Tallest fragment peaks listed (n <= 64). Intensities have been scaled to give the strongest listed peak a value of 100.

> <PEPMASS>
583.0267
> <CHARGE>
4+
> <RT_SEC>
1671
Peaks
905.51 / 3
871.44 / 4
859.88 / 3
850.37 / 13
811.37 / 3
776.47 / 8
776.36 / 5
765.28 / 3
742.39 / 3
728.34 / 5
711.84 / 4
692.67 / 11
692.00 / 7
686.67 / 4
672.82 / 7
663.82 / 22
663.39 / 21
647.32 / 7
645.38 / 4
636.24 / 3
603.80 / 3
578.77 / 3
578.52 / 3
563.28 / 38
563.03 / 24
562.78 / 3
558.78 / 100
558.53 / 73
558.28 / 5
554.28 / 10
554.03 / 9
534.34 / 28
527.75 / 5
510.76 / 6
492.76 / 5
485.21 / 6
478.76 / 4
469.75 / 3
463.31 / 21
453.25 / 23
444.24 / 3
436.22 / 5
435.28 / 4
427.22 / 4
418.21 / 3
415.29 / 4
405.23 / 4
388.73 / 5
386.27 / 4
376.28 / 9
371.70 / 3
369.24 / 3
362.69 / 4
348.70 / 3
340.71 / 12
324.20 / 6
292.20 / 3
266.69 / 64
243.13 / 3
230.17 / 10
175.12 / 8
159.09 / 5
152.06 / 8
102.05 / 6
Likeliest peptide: [+229.1629]-RPQS[+79.9663]EESWDEEDK[+229.1629]R
Est. probability: 0.99
Alternative assignments: none close
Mods: a TMT 6/10/11-plex tag on the N-terminus, phosphorylation on S4 and a TMT 6/10/11-plex tag on K13 | Chemical formula: C89[13C]8H152N25[15N]2O37P | Theoretical neutral mass: 2328.0789 Da | Precursor mass error: -0.5 ppm | Share of listed intensity explained: 57% | Bonds covered: 11 of 13 | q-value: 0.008 | Protein match: Secretogranin-1 (CHGB, P05060) | Protein's organism: Homo sapiens | Neutral mass: 2328.078 Da | Specificity: one end was not made by the enzyme | Order taken from the database: P2-S4
Marked peaks:
558.78: precursor-H3PO4++++ 13C
558.53: precursor-H3PO4++++
266.69: y2++
453.25: y5++
663.82: b9-H3PO4++
850.37: b12-H3PO4++
340.71: b4-H3PO4++
230.17: intact tag
175.12: y1
647.32: y8++
510.76: y6++
324.20: y3++
102.05: imm E
159.09: imm W
388.73: y4++
776.36: y10++
728.34: b10-H3PO4++
405.23: b5-H3PO4++
711.84: y9++
386.27: b1
444.24: y5-H2O++
469.75: b6-H3PO4++
578.52: precursor-H2O++++
603.80: y7++
578.77: precursor-NH3++++

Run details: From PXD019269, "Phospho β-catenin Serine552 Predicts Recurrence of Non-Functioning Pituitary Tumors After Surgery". This one is from Homo sapiens. The protein sample was treated with trypsin for digestion. MS/MS on LTQ Orbitrap, fragmentation by HCD.